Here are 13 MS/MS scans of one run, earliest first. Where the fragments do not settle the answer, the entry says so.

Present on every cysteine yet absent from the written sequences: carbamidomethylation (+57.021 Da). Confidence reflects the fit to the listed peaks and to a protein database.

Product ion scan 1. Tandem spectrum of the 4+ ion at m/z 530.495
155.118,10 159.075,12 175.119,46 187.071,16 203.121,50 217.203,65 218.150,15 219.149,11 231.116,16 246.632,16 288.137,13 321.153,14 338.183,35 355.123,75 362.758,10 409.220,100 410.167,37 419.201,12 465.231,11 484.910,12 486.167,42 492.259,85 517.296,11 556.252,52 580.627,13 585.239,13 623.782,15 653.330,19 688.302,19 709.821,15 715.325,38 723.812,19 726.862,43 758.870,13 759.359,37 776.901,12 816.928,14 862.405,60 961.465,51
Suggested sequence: EGEGMVFKDRDEAVM(+15.99)AYR
Reliability: highly likely
Intensity explained: 60% | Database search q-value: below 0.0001 | Source protein: DNA-directed RNA polymerase subunit beta' (rpoC, Q8DS47) | Residues: 511-528
Peak identities: {"a2": 159.075, "y1": 175.119, "b2": 187.071, "MV-CO internal": 203.121, "MV internal": 231.116, "GMV internal": 288.137, "y2-NH3": 321.153, "y2": 338.183, "b4-H2O": 355.123, "y3": 409.220, "y7-H2O++": 419.201, "b5-H2O": 486.167, "y4-CH4SO": 492.259, "y4": 556.252, "b6-H2O": 585.239, "b11-H2O++": 623.782, "b12-H2O++": 688.302, "b13-H2O++": 723.812, "y12-CH4SO++": 726.862, "y12++": 758.870}

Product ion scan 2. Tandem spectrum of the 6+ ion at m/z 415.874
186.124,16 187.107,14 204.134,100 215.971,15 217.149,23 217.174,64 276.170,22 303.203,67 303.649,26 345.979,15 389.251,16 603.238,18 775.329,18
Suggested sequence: RDTDDATHSHQFHQIEGLVVGK
Reliability: about even
Peak identities: {"y2-H2O": 186.124, "y2-NH3": 187.107, "y2": 204.134, "y3": 303.203, "b5": 603.238, "b7": 775.329}

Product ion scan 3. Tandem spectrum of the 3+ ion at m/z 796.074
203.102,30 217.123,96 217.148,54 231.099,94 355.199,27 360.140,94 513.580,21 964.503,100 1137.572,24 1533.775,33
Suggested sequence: TEEVPPVTPPTTPDEPTPEKPK
Reliability: about even
Peak identities: {"a2": 203.102, "b2": 231.099, "PEK internal": 355.199, "b3": 360.140, "y18++": 964.503, "y10": 1137.572, "y14": 1533.775}

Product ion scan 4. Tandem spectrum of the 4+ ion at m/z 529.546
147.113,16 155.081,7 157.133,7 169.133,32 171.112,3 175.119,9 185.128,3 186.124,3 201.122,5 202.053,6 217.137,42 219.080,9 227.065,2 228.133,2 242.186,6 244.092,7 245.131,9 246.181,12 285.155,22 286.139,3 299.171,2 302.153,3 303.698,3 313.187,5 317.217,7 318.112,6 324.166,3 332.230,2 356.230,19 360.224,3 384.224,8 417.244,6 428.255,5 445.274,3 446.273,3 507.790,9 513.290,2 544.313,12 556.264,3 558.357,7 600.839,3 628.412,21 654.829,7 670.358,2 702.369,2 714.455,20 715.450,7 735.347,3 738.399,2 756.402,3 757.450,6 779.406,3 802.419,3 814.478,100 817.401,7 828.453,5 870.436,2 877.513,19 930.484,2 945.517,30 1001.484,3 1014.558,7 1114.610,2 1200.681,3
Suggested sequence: AM(+15.99)LKVENLSVHYGVIQAVK
Reliability: almost certain
Intensity explained: 26% | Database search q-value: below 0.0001 | Source protein: Branched chain amino acid ABC transporter, ATP-binding protein (livF, Q8DSU4) | Residues: 2-20
Peak identities: {"y1": 147.113, "b2-CH4SO": 155.081, "b2": 219.080, "y2": 246.181, "QAV internal": 299.171, "IQA internal": 313.187, "y3": 317.217, "SVH internal": 324.166, "y4-NH3": 428.255, "y4": 445.274, "y9++": 507.790, "y5": 558.357, "y11++": 600.839, "b6-H2O": 670.358, "y7": 714.455, "b14++": 779.406, "b7": 802.419, "y15++": 828.453, "y8": 877.513, "y9": 1014.558, "y11": 1200.681}
Probable co-eluting peptide: IMGEVGILAR [z=2] - y1 175.119, b2 245.131, b3 302.153, y6 628.412, y7 757.450, y8 814.478, y9 945.517

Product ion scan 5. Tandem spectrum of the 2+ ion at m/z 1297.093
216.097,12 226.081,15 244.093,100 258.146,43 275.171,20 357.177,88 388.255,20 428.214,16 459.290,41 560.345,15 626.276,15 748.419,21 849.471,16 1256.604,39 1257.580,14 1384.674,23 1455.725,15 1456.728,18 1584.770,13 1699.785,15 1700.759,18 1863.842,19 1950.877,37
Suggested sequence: NEIASESYDEAKDEYTSTTALQK
Reliability: almost certain
Intensity explained: 86% | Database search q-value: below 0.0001 | Source protein: Large ribosomal subunit protein bL17 (rplQ, Q8DS37) | Residues: 68-90
Peak identities: {"a2": 216.097, "b2-H2O": 226.081, "b2": 244.093, "y2-NH3": 258.146, "y2": 275.171, "b3": 357.177, "y3": 388.255, "b4": 428.214, "y4": 459.290, "y5": 560.345, "b6-H2O": 626.276, "y7": 748.419, "y8": 849.471, "y11": 1256.604, "y12": 1384.674, "y13": 1455.725, "y13 iso1": 1456.728, "y14": 1584.770, "y15": 1699.785}

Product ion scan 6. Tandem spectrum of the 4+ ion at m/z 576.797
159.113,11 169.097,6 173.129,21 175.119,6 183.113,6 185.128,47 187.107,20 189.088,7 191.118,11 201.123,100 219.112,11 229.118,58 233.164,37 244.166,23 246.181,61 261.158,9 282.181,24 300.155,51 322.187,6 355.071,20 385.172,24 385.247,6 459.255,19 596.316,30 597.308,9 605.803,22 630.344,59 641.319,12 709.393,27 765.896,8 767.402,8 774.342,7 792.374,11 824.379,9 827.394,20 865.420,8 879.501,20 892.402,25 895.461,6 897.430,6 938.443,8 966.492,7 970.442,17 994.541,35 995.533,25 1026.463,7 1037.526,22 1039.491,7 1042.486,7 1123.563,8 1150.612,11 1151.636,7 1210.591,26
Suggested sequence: AIDLVDM(+15.99)TAAHLAAQHPATDVK
Reliability: highly likely
Intensity explained: 29% | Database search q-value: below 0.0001 | Source protein: ATP-dependent Clp protease ATP-binding subunit (IGS65_003420, A0AAX1K4C1) | Residues: 308-329
Peak identities: {"b2": 185.128, "y2": 246.181, "b3": 300.155, "AHL internal": 322.187, "PATD internal": 385.172, "y6": 630.344, "y15++": 765.896, "y7": 767.402, "y8": 895.461, "y9": 966.492, "y10": 1037.526, "y11": 1150.612}
Probable co-eluting peptide: VSIFASEDGIIHTNPK [z=3] - b2 187.107, y2 244.166, y4 459.255, y5 596.316, y6 709.393, y8 879.501, y10 1123.563

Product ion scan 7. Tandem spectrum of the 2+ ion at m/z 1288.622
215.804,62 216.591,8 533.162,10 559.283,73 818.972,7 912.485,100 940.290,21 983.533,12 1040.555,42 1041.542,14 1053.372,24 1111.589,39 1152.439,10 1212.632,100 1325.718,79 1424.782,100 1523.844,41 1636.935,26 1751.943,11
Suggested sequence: YEDCADADLVVITAGAPQKPGETR
Reliability: highly likely
Intensity explained: 88% | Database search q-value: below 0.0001 | Source protein: L-lactate dehydrogenase (ldh, P26283) | Residues: 71-94
Peak identities: {"y5": 559.283, "y16++": 818.972, "y8": 912.485, "b8": 940.290, "y9": 983.533, "y10": 1040.555, "b9": 1053.372, "y11": 1111.589, "b10": 1152.439, "y12": 1212.632, "y13": 1325.718, "y14": 1424.782, "y15": 1523.844, "y16": 1636.935, "y17": 1751.943}

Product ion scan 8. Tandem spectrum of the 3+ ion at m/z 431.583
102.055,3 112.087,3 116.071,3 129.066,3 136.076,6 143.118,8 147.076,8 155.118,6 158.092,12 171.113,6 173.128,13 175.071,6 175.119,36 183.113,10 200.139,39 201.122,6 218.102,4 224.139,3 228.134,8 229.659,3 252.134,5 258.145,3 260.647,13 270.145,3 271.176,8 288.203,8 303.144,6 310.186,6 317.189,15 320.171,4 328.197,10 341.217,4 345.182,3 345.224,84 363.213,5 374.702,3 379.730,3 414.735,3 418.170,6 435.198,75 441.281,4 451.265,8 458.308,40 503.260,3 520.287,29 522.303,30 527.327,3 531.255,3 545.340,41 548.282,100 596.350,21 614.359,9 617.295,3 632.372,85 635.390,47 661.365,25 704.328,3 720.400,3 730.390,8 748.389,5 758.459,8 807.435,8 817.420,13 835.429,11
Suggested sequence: YRDLISSLGLR
Reliability: almost certain
Intensity explained: 73% | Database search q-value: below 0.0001 | Source protein: Small ribosomal subunit protein uS15 (rpsO, Q8DWB3) | Residues: 78-88
Peak identities: {"immonium R-NH3": 112.087, "immonium Y": 136.076, "LG-CO internal": 143.118, "SS-CO internal": 147.076, "y1-NH3": 158.092, "LG internal": 171.113, "IS-CO internal": 173.128, "SS internal": 175.071, "y1": 175.119, "IS-H2O internal": 183.113, "IS internal": 201.122, "b3++": 218.102, "y4++": 229.659, "SLG internal": 258.145, "y2-NH3": 271.176, "y2": 288.203, "b2-NH3": 303.144, "b2": 320.171, "y3-NH3": 328.197, "y3": 345.224, "b6++": 374.702, "b3-NH3": 418.170, "b3": 435.198, "y4-NH3": 441.281, "y4": 458.308, "a4": 520.287, "y5-H2O": 527.327, "b4-NH3": 531.255, "y5": 545.340, "b4": 548.282, "y6-H2O": 614.359, "y6": 632.372, "b5": 661.365, "b6-H2O": 730.390, "a7": 807.435, "b7-H2O": 817.420, "b7": 835.429}

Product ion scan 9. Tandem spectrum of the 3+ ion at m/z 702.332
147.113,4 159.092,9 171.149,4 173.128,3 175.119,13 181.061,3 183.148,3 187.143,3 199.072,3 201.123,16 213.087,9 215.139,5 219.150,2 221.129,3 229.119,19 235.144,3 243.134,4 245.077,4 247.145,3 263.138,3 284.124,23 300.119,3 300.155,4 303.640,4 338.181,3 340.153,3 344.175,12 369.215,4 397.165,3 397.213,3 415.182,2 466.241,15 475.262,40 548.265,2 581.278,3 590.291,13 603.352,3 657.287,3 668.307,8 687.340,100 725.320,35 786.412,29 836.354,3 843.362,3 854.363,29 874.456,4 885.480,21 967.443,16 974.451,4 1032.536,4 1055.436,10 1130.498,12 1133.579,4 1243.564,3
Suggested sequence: VEADANGWETFVVPDSVGGR
Reliability: highly likely
Intensity explained: 58% | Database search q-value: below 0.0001 | Source protein: Glucose-6-phosphate isomerase (pgi, Q9X670) | Residues: 189-208
Peak identities: {"immonium W": 159.092, "y1": 175.119, "a2": 201.123, "PD internal": 213.087, "FV-CO internal": 219.150, "b2": 229.119, "FV internal": 247.145, "PDS internal": 300.119, "b3": 300.155, "y7++": 344.175, "b4": 415.182, "y5": 475.262, "y6": 590.291, "b7": 657.287, "y7": 687.340, "y8": 786.412, "b8": 843.362, "y9": 885.480, "y10": 1032.536, "b10-H2O": 1055.436}

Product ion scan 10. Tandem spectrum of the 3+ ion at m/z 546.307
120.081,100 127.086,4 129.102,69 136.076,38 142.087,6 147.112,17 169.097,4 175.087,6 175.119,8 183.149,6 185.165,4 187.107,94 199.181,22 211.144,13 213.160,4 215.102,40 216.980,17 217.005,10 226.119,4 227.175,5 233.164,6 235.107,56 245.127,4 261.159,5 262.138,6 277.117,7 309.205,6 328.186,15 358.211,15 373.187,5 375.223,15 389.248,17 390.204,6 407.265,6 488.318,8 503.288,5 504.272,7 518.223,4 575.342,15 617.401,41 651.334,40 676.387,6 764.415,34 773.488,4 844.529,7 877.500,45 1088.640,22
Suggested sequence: DFTGKPFAGVPLFLK
Reliability: highly likely
Intensity explained: 40% | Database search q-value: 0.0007 | Source protein: Amidase (IGS65_002230, A0AAX1K3M6) | Residues: 57-71
Peak identities: {"immonium F": 120.081, "y1-H2O": 129.102, "y1": 147.112, "a2": 235.107, "y5++": 309.205, "PLF internal": 358.211, "PFAG internal": 373.187, "y3": 407.265, "y5": 617.401, "y7": 773.488, "y8": 844.529, "y10": 1088.640}

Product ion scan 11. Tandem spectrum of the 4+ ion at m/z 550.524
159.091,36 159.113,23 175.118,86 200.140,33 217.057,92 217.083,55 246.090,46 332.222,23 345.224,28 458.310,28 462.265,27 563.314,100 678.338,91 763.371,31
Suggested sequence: MNISEIKDLMAQFDTSSLR
Reliability: highly likely
Intensity explained: 50% | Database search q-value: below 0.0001 | Source protein: Biotin carboxyl carrier protein of acetyl-CoA carboxylase (IGS65_000100, A0AAX1K2A7) | Residues: 1-19
Peak identities: {"y1": 175.118, "b2": 246.090, "y4": 462.265, "y5": 563.314, "y6": 678.338}

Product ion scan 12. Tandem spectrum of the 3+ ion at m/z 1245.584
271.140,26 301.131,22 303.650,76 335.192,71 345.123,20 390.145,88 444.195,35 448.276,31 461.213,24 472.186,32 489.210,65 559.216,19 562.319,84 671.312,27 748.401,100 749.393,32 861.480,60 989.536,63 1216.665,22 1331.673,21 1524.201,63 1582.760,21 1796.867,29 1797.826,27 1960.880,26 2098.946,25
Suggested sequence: SMGNVSIMLNNQWYHYSQSYDQVQLWNLTSK
Reliability: highly likely
Intensity explained: 71% | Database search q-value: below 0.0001 | Source protein: YfhO family protein (IGS65_007125, A0AAX1K1T0) | Residues: 796-826
Peak identities: {"GNV internal": 271.140, "YH internal": 301.131, "y3": 335.192, "b4": 390.145, "y4": 448.276, "a5": 461.213, "b5-NH3": 472.186, "b5": 489.210, "b6-NH3": 559.216, "y5": 562.319, "b7-H2O": 671.312, "y6": 748.401, "y7": 861.480, "y8": 989.536, "y10": 1216.665, "y11": 1331.673, "y15": 1796.867}

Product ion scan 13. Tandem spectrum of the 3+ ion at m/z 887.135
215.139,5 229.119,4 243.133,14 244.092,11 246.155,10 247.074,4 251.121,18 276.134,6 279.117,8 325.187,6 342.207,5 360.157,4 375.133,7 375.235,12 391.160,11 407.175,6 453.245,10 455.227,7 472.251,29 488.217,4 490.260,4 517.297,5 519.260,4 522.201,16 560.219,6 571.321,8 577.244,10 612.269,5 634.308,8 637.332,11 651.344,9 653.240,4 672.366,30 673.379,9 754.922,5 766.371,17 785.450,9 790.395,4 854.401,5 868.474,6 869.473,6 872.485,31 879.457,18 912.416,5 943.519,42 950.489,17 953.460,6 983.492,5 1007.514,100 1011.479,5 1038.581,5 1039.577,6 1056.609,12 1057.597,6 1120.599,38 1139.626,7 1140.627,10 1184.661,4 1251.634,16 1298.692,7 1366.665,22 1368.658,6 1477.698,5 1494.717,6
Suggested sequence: IEVEYYGVPTPLNQLASITVPEAR
Reliability: almost certain
Intensity explained: 37% | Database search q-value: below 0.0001 | Source protein: Ribosome-recycling factor (frr, Q8DSY2) | Residues: 40-63
Peak identities: {"a2": 215.139, "b2": 243.133, "y2": 246.155, "PLN internal": 325.187, "b3": 342.207, "PLNQ internal": 453.245, "y4-NH3": 455.227, "y4": 472.251, "y5": 571.321, "b5": 634.308, "PTPLNQ internal": 651.344, "y6": 672.366, "y14++": 754.922, "y7": 785.450, "b7": 854.401, "y8": 872.485, "y9": 943.519, "b8": 953.460, "y10-H2O": 1038.581, "y10-NH3": 1039.577, "y10": 1056.609, "y11": 1184.661, "y12": 1298.692}
Probable co-eluting peptide: MFQDMIGAIEFDVTR [z=2] - b2 279.117, y3 375.235, b3 407.175, y4 490.260, b4 522.201, y5 637.332, b5 653.240, y6 766.371, y7 879.457, y8 950.489, y9 1007.514, y10 1120.599, y11 1251.634, y12 1366.665, y13 1494.717

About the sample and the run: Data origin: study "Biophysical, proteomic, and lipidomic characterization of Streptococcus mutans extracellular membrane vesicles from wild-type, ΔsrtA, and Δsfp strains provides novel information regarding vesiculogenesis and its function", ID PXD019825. The biological material was derived from Streptococcus mutans serotype C. Sample details: material: cytoplasmic membrane; medium: Terleckyj defined medium; genotype: srtA deletion. Proteins were digested with trypsin. MS used: Q Exactive HF.